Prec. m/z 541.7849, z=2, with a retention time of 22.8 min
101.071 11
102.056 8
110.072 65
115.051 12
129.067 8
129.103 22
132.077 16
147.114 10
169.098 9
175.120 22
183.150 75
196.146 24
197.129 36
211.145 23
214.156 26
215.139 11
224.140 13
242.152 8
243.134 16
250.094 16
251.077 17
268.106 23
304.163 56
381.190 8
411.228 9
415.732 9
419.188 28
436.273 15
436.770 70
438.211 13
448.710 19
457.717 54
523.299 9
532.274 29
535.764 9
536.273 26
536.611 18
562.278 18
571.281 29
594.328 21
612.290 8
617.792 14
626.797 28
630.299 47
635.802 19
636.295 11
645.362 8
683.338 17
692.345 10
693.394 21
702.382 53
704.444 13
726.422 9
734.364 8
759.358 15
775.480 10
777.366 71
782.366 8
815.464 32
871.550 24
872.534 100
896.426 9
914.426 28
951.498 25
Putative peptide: NH[Oxidation]LGLIDER
Estimated probability: 75%
Alternative assignments: anything else (prob. 25%)
Precursor neutral mass: 1081.555 Da
Identified fragments:
101.071 11 n/a
102.056 8 Imm-E
110.072 65 Imm-H
115.051 12 n/a
129.067 8 n/a
129.103 22 n/a
132.077 16 n/a
147.114 10 n/a
169.098 9 n/a
175.120 22 y1+
183.150 75 n/a
196.146 24 n/a
197.129 36 n/a
211.145 23 n/a
214.156 26 n/a
215.139 11 n/a
224.140 13 n/a
242.152 8 n/a
243.134 16 n/a
250.094 16 b2-H2O+
251.077 17 b2-NH3+
268.106 23 b2+
304.163 56 y2+
381.190 8 b3+
411.228 9 n/a
415.732 9 n/a
419.188 28 y3+
436.273 15 n/a
436.770 70 n/a
438.211 13 b4+
448.710 19 n/a
457.717 54 n/a
523.299 9 n/a
532.274 29 y4+
535.764 9 n/a
536.273 26 n/a
536.611 18 n/a
562.278 18 n/a
571.281 29 n/a
594.328 21 n/a
612.290 8 n/a
617.792 14 n/a
626.797 28 n/a
630.299 47 n/a
635.802 19 n/a
636.295 11 n/a
645.362 8 y5+
683.338 17 n/a
692.345 10 n/a
693.394 21 n/a
702.382 53 y6+
704.444 13 n/a
726.422 9 n/a
734.364 8 n/a
759.358 15 n/a
775.480 10 n/a
777.366 71 n/a
782.366 8 n/a
815.464 32 y7+
871.550 24 n/a
872.534 100 n/a
896.426 9 n/a
914.426 28 n/a
951.498 25 y8-NH3+

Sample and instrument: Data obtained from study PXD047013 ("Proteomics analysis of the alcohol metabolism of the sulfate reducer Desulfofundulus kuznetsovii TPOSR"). Taxon: Desulfofundulus sp. TPOSR. Experimental condition: strain: TPOSR (DSM 110707); genome: GCF_011393055.1; material: cells; treatment: lactate (20 mM) as electron donor; time: mid-exponential phase. Proteolysis was carried out with trypsin. Instrument: Orbitrap Exploris 480; fragmentation: HCD.